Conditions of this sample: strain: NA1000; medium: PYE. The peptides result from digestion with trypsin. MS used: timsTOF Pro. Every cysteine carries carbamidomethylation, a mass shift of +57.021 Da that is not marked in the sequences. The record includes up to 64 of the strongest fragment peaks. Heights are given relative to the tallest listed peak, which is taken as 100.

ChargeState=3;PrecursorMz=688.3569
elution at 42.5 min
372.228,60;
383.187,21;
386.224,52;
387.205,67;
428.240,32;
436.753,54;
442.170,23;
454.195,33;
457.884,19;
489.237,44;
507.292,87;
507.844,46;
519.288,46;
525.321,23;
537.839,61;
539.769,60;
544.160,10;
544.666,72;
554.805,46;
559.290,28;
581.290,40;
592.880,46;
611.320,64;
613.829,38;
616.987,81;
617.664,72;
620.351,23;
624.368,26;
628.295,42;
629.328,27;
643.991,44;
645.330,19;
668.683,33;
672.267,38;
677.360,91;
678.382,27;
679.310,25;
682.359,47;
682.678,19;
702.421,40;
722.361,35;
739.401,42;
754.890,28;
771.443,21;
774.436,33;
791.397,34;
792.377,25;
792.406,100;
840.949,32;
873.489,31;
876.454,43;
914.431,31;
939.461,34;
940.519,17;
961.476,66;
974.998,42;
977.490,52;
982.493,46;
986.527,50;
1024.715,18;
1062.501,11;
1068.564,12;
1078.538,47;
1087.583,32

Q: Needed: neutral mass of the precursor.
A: Neutral mass = 3 × (m/z − 1.00728) = 2062.049 Da.

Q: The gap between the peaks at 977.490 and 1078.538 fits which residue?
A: Observed difference: 101.048. Matching residue: threonine (T). Residue mass: 101.048.

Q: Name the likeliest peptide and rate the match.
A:
  VDPAKDLVFTWNGTTSGVR | secure, 99%

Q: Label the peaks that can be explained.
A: b4 383.187, y8-H2O 2+ 387.205, y9 2+ 489.237, y5 519.288, y10 2+ 539.769, y17 3+ 616.987, PAKDLV internal 624.368, y7 677.360, precursor-H2O 3+ 682.359, precursor-NH3 3+ 682.678, b13 2+ 722.361, b7 739.401, y8 791.397, y15 2+ 840.949, y16 2+ 876.454, y9 977.490, y18 2+ 982.493, b10-H2O 1068.564, y10 1078.538